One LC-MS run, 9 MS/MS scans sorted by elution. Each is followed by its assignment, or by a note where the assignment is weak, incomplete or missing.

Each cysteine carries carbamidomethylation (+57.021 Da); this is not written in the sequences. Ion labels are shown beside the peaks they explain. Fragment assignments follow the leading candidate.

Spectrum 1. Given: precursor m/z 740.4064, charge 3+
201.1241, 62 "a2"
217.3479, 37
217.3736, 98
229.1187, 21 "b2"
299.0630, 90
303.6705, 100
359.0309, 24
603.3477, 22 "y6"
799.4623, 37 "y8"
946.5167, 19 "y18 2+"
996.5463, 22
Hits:
* EVVTATRVDKYGTPVAGSQIK, tentative

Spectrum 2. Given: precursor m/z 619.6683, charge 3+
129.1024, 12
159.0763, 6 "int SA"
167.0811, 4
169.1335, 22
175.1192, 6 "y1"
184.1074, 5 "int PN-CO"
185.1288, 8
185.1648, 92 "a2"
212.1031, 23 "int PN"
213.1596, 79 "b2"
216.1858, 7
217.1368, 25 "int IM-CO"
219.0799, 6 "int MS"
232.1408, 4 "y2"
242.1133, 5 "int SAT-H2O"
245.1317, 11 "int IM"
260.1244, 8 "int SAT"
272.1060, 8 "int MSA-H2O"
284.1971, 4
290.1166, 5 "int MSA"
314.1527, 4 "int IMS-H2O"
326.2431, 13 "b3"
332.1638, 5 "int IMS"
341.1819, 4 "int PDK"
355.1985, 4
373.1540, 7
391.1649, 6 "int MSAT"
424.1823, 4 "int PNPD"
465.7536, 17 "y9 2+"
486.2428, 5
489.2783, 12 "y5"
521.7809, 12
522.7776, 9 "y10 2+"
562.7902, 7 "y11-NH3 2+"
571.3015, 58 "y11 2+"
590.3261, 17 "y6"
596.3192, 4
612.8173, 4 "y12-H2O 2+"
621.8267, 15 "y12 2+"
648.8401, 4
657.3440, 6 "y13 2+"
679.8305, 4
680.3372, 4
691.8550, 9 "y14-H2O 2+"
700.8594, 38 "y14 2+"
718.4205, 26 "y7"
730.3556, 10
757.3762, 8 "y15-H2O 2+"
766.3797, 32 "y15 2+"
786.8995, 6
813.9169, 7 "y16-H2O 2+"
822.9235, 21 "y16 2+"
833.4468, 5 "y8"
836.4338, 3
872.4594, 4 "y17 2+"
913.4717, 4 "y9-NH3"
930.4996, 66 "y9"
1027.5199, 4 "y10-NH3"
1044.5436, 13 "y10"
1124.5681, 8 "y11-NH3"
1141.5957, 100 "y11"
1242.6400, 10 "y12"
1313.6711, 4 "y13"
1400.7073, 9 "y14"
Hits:
* IVIMSATPNPDKTGSIGR, firm
Monoisotopic mass: 1855.9826 Da
Cleavages seen: 15 of 17

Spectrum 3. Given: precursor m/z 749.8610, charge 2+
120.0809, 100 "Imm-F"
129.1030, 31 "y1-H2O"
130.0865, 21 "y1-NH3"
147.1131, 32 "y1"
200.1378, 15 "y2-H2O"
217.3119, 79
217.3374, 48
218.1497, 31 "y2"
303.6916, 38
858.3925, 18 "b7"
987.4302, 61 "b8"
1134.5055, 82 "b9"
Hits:
* SEQREVEEFFAK, good
Monoisotopic mass: 1497.7100 Da
Cleavages seen: 5 of 11

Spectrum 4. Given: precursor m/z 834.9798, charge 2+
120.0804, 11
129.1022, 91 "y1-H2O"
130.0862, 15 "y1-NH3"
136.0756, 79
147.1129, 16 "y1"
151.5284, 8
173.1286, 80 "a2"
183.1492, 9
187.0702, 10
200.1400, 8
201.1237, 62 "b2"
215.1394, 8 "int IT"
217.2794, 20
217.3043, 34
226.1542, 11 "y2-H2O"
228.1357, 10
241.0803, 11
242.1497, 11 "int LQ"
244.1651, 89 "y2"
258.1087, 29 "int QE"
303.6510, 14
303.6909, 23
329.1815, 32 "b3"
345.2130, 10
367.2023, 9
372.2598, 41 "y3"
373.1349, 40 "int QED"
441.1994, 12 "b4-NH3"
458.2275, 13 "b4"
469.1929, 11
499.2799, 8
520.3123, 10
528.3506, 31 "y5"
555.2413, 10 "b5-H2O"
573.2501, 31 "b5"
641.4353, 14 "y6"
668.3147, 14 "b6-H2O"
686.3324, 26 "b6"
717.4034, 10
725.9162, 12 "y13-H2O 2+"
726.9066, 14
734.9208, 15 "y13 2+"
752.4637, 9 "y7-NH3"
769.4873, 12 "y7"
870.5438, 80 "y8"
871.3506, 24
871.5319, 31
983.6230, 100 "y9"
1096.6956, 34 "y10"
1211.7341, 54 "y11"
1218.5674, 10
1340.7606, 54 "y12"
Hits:
* SLQEDIITQLGVKPK, firm
Monoisotopic mass: 1667.9458 Da
Cleavages seen: 12 of 14

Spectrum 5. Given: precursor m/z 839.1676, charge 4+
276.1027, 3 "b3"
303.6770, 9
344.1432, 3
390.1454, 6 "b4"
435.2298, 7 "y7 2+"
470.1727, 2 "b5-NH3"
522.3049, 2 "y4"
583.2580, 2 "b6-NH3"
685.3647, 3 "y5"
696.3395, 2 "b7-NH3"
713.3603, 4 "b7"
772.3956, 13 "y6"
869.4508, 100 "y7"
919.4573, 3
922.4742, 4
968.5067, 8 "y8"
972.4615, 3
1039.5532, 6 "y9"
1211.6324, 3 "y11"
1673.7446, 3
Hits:
* SGMNPLITNSLVNRTDDNAETAAVPSYSFIR, good
Monoisotopic mass: 3352.6358 Da
Cleavages seen: 10 of 30

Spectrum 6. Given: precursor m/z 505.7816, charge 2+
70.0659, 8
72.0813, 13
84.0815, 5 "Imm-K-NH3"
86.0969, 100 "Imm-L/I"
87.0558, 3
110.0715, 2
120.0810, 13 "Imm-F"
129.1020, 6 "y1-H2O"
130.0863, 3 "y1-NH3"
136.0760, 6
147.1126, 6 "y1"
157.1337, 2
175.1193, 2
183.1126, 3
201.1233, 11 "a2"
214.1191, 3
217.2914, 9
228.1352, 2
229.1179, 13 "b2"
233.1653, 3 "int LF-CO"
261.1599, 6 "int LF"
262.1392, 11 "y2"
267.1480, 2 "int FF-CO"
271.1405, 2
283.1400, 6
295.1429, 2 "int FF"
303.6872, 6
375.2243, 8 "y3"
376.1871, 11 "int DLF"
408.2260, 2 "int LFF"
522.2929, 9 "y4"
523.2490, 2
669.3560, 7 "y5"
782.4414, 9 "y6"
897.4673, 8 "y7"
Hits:
* IDLFFLDK, firm
Monoisotopic mass: 1009.5484 Da
Cleavages seen: 7 of 7

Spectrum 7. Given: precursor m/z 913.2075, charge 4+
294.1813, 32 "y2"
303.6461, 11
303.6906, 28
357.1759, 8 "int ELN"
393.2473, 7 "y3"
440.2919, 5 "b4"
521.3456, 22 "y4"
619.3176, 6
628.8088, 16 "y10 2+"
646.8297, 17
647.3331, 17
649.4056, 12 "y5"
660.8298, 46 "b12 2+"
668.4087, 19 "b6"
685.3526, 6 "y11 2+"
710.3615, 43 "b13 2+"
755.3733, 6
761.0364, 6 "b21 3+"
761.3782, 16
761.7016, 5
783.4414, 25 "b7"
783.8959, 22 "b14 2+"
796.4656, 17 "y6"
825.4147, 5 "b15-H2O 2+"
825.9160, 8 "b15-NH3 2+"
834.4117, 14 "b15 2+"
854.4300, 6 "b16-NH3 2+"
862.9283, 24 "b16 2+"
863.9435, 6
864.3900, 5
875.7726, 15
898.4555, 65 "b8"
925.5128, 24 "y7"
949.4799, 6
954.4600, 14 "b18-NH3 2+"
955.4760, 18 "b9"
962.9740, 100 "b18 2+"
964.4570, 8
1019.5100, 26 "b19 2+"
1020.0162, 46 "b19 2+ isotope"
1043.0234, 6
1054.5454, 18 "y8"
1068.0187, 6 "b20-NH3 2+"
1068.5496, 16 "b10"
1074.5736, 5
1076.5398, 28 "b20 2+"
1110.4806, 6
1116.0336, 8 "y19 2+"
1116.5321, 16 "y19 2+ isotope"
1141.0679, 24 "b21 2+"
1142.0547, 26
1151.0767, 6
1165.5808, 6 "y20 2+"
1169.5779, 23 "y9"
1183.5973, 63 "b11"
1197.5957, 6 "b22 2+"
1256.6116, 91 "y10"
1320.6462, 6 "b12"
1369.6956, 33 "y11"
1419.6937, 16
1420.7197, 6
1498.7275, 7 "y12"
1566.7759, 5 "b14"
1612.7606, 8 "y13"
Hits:
* RLGIIDDDGIDHVFTGAELNELSDEEFQKVFK, firm
Monoisotopic mass: 3648.7948 Da
Cleavages seen: 25 of 31

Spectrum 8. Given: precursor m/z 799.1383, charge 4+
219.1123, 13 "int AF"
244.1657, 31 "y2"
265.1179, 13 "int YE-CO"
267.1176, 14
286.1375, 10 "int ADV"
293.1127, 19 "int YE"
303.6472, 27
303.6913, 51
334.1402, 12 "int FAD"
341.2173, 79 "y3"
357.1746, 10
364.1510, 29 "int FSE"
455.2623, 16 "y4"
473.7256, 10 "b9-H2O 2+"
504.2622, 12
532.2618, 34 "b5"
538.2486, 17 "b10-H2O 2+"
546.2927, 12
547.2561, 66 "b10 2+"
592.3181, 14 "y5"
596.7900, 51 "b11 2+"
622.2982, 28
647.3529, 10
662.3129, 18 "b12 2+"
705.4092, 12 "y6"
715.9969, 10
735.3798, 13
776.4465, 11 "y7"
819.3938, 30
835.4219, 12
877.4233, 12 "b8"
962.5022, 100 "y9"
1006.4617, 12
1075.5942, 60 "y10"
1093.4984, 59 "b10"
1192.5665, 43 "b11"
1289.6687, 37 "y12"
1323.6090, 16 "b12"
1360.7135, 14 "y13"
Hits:
* SIHGHPTFSEVMYEAFADVLGEAIHNPPK, firm
Monoisotopic mass: 3192.5339 Da
Cleavages seen: 15 of 28

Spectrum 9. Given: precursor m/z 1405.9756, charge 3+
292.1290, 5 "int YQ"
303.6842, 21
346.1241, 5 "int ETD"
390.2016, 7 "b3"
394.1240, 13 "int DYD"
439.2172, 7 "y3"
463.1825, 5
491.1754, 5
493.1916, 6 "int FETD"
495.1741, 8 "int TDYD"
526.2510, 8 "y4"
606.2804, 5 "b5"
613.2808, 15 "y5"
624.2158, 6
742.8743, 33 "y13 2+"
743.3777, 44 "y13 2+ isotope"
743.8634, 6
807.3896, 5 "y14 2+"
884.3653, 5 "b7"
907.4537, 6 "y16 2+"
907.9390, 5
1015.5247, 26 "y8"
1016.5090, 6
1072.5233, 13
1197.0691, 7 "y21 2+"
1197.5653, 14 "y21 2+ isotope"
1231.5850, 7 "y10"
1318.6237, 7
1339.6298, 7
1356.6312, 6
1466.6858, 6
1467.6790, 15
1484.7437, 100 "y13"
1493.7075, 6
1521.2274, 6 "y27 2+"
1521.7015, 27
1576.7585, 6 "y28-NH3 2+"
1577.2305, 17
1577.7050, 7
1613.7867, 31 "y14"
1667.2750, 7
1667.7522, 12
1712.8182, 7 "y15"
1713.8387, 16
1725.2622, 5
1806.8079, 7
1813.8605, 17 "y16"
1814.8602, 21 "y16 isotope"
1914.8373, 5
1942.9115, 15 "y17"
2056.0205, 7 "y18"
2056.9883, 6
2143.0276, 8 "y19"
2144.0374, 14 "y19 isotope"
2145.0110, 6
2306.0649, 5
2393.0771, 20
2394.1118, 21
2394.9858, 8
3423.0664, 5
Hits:
* LFETDYDYQGSFDEISYSLETVEPGVTDRFVSSYEK, good
Monoisotopic mass: 4214.9008 Da
Cleavages seen: 17 of 35

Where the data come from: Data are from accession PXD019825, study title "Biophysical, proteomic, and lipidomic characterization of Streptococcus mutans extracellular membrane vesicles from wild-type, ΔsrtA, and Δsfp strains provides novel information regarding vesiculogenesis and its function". The analysed material came from Streptococcus mutans serotype C. Sample details: material: cytoplasmic membrane; medium: Terleckyj defined medium; genotype: wild type. Digested with trypsin. Spectrometer: Q Exactive HF.